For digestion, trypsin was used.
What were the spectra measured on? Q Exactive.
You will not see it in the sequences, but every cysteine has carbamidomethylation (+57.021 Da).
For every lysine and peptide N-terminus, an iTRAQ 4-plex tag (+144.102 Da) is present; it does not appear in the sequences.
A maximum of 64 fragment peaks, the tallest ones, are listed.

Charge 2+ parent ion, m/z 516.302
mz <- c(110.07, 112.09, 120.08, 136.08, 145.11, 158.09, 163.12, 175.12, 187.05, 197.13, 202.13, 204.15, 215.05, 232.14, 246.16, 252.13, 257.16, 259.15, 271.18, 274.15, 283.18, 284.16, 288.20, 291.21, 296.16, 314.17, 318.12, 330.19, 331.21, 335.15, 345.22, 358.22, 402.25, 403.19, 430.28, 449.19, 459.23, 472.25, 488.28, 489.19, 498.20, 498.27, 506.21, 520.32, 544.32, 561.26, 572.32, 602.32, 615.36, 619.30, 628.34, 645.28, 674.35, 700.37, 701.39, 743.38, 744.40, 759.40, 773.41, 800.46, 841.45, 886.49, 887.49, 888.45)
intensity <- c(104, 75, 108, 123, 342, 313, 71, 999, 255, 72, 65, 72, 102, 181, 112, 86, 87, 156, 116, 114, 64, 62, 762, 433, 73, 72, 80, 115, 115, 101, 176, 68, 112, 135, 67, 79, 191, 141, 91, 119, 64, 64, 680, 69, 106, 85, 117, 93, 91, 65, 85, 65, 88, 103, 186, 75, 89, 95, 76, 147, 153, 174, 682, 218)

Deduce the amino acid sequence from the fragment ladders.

Precursor m/z = 516.302, charge = 2+, neutral mass = 1030.589 Da.

y series from the C-terminal end, starting value H2O + H+ (19.018):
y1 175.12: +156.10 = R
y2 288.20: +113.08 = L/I
y4 488.28: +200.08 = possibly A + E (order not shown)
y5 602.32: +114.04 = N
y6 701.39: +99.07 = V
y7 800.46: +99.07 = V
Between the last y ion and the whole peptide (MH+): 231.14 = S with the terminal +144.10

b ladder from the N-terminus, baseline proton = 1.007:
b1 232.14: +231.13 = S with the terminal +144.10
b2 331.21: +99.07 = V
b3 430.28: +99.07 = V
b4 544.32: +114.04 = N
b5 615.36: +71.04 = A
b6 744.40: +129.04 = E
Spacing between the final b ion and MH+ minus water: 269.19 = possibly L/I + R (order not shown)

Peptide matched to the spectrum: SVVNAELR, computed mass 1030.589 Da. The masses do not tell L from I, so that choice is not read from the ladders.

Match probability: 0.99
Assigned peaks: 175.12 is y1, 288.20 is y2, 488.28 is y4, 602.32 is y5, 701.39 is y6, 800.46 is y7, 232.14 is b1, 331.21 is b2, 430.28 is b3, 544.32 is b4, 615.36 is b5, 744.40 is b6, 158.09 is y1-NH3, 271.18 is y2-NH3, 204.15 is a1, 296.16 is int AEL-H2O, 314.17 is int AEL, 112.09 is Imm-R-NH3, 145.11 is tag ion